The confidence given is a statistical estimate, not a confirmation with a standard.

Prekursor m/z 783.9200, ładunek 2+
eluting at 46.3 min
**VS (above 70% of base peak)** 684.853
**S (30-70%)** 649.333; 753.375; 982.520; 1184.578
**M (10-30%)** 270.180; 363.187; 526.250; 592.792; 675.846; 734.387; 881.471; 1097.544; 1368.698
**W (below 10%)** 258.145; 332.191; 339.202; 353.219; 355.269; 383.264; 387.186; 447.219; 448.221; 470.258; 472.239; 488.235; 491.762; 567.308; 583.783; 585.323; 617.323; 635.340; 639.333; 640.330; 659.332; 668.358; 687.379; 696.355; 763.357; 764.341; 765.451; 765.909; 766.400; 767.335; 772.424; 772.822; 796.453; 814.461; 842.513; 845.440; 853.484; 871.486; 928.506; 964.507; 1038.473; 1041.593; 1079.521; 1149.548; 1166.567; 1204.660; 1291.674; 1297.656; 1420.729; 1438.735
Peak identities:
258.145 → y(2)-H2O
270.180 → b(3)
355.269 → a(4)
363.187 → y(3)
383.264 → b(4)
387.186 → int AISD
491.762 → y(9)²⁺
526.250 → y(4)
567.308 → b(6)-H2O
583.783 → y(11)-H2O²⁺
585.323 → b(6)
592.792 → y(11)²⁺
639.333 → y(5)
640.330 → y(12)-H2O²⁺
649.333 → y(12)²⁺
668.358 → b(7)-H2O
675.846 → y(13)-H2O²⁺
684.853 → y(13)²⁺
696.355 → y(6)
734.387 → y(14)²⁺
753.375 → y(7)
796.453 → b(8)-H2O
814.461 → b(8)
853.484 → b(9)-H2O
871.486 → b(9)
881.471 → y(8)
928.506 → b(10)
964.507 → y(9)-H2O
982.520 → y(9)
1041.593 → b(11)
1097.544 → y(10)
1166.567 → y(11)-H2O
1184.578 → y(11)
1204.660 → b(12)
1291.674 → b(13)
1297.656 → y(12)
1368.698 → y(13)
1420.729 → b(14)
Candidates:
1. VVAISDTKGGIYSEK: 99%
Monoisotopic mass: 1565.8301 Da | Intensity explained: 86% | Residues whose order the peaks leave open: none

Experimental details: The protease used was trypsin. Instrument and fragmentation method: LTQ Orbitrap Velos, CID.